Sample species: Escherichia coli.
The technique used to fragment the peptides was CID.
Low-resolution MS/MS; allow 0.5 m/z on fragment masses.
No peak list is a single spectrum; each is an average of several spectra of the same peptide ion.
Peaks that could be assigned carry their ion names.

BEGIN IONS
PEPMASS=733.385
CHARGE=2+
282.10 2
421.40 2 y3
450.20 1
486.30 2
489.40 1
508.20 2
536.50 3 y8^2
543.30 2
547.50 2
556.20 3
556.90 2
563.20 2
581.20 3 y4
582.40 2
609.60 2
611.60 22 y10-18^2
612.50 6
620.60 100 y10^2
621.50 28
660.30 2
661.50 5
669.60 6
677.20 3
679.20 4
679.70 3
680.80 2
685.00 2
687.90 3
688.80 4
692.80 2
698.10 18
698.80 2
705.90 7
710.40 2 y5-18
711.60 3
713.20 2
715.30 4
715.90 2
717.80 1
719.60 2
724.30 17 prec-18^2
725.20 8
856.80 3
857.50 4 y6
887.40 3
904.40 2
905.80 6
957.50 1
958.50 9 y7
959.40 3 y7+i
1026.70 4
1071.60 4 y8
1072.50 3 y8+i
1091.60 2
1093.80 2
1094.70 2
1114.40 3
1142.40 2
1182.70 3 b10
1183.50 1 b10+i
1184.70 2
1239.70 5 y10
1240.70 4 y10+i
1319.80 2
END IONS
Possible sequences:
  LLPALTEFC[+57.0215]HHK (99%)
Modifications: carbamidomethylation on C9 | Calculated mass: 1464.7548 Da | Intensity explained: 52% | Backbone bonds with an ion: 7 of 11 | Protein match: Signal transduction histidine-protein kinase BarA (barA, P0AEC5) | Residues whose order the peaks leave open: P3-A4, E7-F8, H11-K12